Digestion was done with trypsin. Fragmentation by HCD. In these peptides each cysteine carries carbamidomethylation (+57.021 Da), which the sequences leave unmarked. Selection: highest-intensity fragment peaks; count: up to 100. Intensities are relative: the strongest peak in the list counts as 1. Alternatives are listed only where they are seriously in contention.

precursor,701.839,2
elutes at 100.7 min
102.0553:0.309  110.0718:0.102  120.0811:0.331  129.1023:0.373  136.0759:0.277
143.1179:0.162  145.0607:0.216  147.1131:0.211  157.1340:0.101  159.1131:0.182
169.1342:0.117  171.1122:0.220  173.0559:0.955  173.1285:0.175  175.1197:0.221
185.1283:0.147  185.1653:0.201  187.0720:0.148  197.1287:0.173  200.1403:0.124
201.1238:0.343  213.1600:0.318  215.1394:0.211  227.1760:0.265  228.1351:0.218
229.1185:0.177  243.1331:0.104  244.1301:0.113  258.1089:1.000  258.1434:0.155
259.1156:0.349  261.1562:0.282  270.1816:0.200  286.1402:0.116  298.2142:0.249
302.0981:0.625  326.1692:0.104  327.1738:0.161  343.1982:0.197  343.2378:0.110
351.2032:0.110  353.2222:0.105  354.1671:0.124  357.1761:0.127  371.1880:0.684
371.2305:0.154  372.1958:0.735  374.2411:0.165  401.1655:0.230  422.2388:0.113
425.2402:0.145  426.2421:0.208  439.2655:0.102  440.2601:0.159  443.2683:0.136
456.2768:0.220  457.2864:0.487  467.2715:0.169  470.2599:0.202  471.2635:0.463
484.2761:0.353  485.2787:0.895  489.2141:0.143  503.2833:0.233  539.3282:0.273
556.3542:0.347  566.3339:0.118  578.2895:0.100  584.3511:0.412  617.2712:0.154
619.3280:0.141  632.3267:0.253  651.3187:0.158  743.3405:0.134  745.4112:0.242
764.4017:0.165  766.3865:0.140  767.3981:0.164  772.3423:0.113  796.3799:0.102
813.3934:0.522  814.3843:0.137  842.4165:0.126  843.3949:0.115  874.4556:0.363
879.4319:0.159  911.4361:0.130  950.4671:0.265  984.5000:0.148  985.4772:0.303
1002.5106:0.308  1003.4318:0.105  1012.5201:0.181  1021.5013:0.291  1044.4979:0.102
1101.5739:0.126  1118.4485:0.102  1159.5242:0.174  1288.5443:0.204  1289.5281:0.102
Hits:
1. [+43.0058]-EEVQELEELNK (uncertain, 45%)
2. [+43.0058]-EEVQEIEELNK (uncertain, 45%)
Neutral mass: 1401.663 Da
Assignments, assuming the first: [(102.0553, "E immonium"), (129.1023, "y1-18"), (145.0607, "a1"), (147.1131, "y1"), (173.0559, "b1"), (244.1301, "y2-17"), (261.1562, "y2"), (302.0981, "b2"), (357.1761, "EVQ internal"), (374.2411, "y3"), (401.1655, "b3"), (470.2599, "VQEL internal"), (503.2833, "y4"), (632.3267, "y5"), (745.4112, "y6"), (874.4556, "y7"), (984.5000, "y8-18"), (985.4772, "y8-17"), (1002.5106, "y8"), (1101.5739, "y9")]